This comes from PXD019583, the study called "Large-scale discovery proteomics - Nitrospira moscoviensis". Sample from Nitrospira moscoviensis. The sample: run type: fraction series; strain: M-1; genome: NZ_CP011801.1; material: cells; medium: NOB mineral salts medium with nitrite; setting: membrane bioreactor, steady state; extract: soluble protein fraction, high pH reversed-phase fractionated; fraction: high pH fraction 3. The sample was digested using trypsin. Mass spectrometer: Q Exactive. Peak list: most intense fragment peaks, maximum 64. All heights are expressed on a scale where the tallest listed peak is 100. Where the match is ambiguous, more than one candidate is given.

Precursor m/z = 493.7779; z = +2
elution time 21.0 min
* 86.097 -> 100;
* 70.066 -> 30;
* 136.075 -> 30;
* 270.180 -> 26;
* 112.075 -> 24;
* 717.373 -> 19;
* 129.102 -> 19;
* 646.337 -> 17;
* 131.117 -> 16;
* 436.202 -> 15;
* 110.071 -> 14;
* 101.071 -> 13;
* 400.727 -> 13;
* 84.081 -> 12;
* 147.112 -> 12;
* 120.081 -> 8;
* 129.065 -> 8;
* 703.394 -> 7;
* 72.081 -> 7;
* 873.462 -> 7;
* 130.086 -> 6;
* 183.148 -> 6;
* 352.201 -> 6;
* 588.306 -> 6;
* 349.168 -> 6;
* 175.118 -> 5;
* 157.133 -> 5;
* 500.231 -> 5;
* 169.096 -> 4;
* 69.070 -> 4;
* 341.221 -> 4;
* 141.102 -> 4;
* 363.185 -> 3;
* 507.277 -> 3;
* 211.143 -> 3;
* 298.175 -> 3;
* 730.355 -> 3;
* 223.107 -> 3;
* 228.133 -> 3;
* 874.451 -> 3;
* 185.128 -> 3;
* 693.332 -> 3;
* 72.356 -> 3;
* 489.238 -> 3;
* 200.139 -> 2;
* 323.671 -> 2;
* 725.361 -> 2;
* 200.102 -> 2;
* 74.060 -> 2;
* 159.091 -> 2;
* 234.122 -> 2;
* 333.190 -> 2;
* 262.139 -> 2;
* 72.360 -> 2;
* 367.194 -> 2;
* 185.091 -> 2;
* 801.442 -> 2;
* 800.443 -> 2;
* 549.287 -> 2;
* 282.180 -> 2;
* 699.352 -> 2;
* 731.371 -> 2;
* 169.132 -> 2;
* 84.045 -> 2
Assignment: IK[+27.9949]APISSDK, 90%
Chemical formula: C43H75N11O15
Error: -3.2 ppm
Bonds covered: 8 of 8
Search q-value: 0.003
Precursor neutral mass: 985.541 Da
Order taken from the database: none
Peak annotations: 147.11 = y1 +K; 262.14 = y2 +D; 349.17 = y3 +S; 436.20 = y4 +S; 549.29 = y5 +I; 646.34 = y6 +P; 323.67 = y6++; 717.37 = y7 +A; 873.46 = y8 +K[+27.9949]; 270.18 = b2 +IK[+27.9949]; 129.10 = y1-H2O; 130.09 = y1-NH3; 141.10 = internal-AP-CO; 169.10 = internal-AP; 183.15 = internal-PI-CO; 200.14 = internal-K[+27.9949]A-CO; 211.14 = internal-PI; 228.13 = internal-K[+27.9949]A; 282.18 = internal-API; 298.18 = internal-PIS; 500.23 = internal-PISSD; 70.07 = Imm-P; 84.08 = Imm-K-NH3; 86.10 = Imm-L/I